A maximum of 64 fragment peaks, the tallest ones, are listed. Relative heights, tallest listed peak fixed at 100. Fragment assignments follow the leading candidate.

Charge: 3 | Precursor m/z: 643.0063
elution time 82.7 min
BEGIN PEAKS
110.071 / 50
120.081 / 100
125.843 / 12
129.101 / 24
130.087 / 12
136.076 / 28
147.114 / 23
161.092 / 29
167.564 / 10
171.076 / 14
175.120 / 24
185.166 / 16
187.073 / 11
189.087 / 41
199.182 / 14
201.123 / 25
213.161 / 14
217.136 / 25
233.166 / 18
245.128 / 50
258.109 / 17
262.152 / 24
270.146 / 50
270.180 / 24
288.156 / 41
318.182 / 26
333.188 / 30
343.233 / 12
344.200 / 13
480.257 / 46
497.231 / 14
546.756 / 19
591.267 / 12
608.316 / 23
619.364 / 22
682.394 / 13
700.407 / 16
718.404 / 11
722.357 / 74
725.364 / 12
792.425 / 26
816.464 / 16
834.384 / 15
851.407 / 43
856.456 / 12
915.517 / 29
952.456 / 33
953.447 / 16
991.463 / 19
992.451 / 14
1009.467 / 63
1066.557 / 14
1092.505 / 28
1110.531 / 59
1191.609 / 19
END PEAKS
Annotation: [(175.120, "y1 +R"), (262.152, "y2 +S"), (333.188, "y3 +A"), (480.257, "y4 +F"), (608.316, "y5 +Q"), (722.357, "y6 +N"), (851.407, "y7 +E"), (952.456, "y8 +T"), (1009.467, "y9 +G"), (1110.531, "y10 +T"), (189.087, "b2 +TS"), (288.156, "b3 +V"), (718.404, "b7"), (245.128, "y2-NH3"), (834.384, "y7-NH3"), (991.463, "y9-H2O"), (992.451, "y9-NH3"), (1092.505, "y10-H2O"), (546.756, "y10-H2O^2"), (171.076, "b2-H2O"), (270.146, "b3-H2O"), (700.407, "b7-H2O"), (161.092, "a2"), (185.166, "internal VL-CO"), (201.123, "internal VT"), (213.161, "internal VL"), (270.180, "internal GLV"), (318.182, "internal LFG"), (120.081, "immonium F")]
Top candidate: TSVLFGLVTGTENQFASR
How sure: firm
Could also be: none found
Modified residues: none
Error: +6.4 ppm
Matched intensity: 67%
Backbone bonds with an ion: 13 of 17

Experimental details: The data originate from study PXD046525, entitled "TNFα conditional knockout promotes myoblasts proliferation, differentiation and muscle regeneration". Species of origin: Mus musculus. Experimental condition: material: primary myoblasts; genotype: floxed control (Tnf flox); time: 2 days differentiation; extract: cytoplasmic protein fraction. Proteins were proteolysed with trypsin. Fragment spectra were generated by HCD and measured on Orbitrap Exploris 480.